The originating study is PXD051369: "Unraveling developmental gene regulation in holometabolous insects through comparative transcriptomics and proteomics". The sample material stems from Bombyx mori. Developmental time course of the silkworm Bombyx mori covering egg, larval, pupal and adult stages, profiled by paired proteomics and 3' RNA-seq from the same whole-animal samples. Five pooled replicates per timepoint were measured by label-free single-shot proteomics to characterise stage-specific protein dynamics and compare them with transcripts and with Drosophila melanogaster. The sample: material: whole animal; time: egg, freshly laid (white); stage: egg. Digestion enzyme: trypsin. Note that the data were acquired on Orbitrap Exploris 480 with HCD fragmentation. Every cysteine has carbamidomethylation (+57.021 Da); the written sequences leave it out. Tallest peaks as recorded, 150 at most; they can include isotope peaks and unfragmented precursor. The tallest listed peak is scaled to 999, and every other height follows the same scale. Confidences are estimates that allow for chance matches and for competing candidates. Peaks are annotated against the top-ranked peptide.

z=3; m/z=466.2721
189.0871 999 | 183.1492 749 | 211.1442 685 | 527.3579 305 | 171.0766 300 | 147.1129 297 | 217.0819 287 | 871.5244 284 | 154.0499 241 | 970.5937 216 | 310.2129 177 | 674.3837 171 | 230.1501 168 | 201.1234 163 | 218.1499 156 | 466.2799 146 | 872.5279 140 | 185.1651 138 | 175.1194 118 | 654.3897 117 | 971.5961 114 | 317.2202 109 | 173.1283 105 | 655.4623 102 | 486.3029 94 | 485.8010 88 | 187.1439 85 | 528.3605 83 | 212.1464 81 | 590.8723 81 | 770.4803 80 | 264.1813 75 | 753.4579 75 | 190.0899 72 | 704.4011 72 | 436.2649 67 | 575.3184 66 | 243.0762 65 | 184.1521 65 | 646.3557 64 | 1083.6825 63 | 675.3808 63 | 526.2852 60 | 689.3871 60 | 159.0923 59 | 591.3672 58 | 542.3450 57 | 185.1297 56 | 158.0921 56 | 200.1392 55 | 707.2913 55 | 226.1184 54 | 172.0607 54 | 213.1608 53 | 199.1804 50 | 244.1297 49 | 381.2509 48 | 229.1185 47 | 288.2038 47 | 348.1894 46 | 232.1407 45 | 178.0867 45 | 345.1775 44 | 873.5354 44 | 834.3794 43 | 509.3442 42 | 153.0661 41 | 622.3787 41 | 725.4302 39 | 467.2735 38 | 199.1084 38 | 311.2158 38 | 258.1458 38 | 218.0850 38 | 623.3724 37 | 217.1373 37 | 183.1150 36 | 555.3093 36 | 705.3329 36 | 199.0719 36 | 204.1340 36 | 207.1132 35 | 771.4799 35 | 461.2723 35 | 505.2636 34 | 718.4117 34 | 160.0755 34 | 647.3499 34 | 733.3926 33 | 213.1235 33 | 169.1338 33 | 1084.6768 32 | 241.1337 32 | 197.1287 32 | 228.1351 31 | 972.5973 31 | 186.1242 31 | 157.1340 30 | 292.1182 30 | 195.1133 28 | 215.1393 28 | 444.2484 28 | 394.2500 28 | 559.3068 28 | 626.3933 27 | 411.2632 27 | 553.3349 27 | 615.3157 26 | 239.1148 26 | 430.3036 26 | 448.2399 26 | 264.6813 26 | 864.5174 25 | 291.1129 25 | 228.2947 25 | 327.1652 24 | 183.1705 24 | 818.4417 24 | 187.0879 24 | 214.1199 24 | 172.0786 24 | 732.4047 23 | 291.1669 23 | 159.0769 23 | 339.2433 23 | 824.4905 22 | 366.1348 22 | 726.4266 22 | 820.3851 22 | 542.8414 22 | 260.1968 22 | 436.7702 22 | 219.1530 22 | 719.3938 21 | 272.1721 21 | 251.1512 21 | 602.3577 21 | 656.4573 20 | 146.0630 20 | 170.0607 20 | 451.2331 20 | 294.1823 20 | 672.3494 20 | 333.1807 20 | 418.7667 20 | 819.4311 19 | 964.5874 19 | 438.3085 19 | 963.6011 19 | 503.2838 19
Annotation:
| m/z | ion |
|---|---|
| 147.1129 | y1 +K |
| 218.1499 | y2 +A |
| 317.2202 | y3 +V |
| 430.3036 | y4 +I |
| 527.3579 | y5 +P |
| 264.1813 | y5++ |
| 655.4623 | y6 +K |
| 770.4803 | y7 +D |
| 871.5244 | y8 +T |
| 436.2649 | y8++ |
| 970.5937 | y9 +V |
| 485.8010 | y9++ |
| 1083.6825 | y10 +L |
| 542.3450 | y10++ |
| 590.8723 | y11++ +P |
| 394.2500 | y11+++ |
| 217.0819 | b2 +SE |
| 526.2852 | b5 +PLV |
| 200.1392 | y2-H2O |
| 201.1234 | y2-NH3 |
| 753.4579 | y7-NH3 |
| 199.0719 | b2-H2O |
| 189.0871 | a2 |
| 310.2129 | PLV internal |
| 327.1652 | TDK-H2O internal |
| 345.1775 | TDK internal |
| 381.2509 | PIVA internal |
| 411.2632 | PLVT internal |
| 438.3085 | KPIV internal |
| 444.2484 | VTDK internal |
| 190.0899 | a2 isotope |
| 218.0850 | b2 isotope |
| 219.1530 | y2 isotope |
| 264.6813 | y5++ isotope |
| 311.2158 | PLV internal isotope |
| 436.7702 | y8++ isotope |
| 486.3029 | y9++ isotope |
| 528.3605 | y5 isotope |
| 542.8414 | y10++ isotope |
| 771.4799 | y7 isotope |
| 872.5279 | y8 isotope |
| 873.5354 | y8 2nd isotope |
| 971.5961 | y9 isotope |
| 972.5973 | y9 2nd isotope |
| 1084.6768 | y10 isotope |
Proposed peptide: SEPLVTDKPIVAK [0.99]
PTMs: none
Precursor error: -2.0 ppm
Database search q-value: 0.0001
Order not shown by the fragments: S1-E2